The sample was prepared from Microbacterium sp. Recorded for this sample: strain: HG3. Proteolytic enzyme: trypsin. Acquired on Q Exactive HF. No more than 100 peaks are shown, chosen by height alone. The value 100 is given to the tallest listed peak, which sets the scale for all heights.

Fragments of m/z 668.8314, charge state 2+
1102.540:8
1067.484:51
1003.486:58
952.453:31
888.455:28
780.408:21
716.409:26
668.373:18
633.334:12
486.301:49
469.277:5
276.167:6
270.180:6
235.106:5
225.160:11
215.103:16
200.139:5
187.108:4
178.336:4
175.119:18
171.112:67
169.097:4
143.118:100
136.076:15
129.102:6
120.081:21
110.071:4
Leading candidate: GLVDGDFM(ox)PLTR (almost certain)
Modified residues: oxidation on M8
Elemental formula: C58H93N15O19S
Theoretical neutral mass: 1335.6493 Da
Mass error: -0.8 ppm
Matched intensity: 87%
Bond coverage: 8 of 11
From protein: 6-phosphofructokinase (NMQ05_10515, A0ACD4B289)
Measured neutral mass: 1335.648 Da
Order not fixed by the main ion series: G1-L2, G5-D6, P9-L10
Labelled peaks: imm F (120.081), a2 (143.118), b2 (171.112), y1 (175.119), internal VD-28 (187.108), internal VD (215.103), b3 (270.180), y2 (276.167), y4-17 (469.277), y4 (486.301), y5 (633.334), y6-64 (716.409), y6 (780.408), y8-64 (888.455), y8 (952.453), y9-64 (1003.486), y9 (1067.484)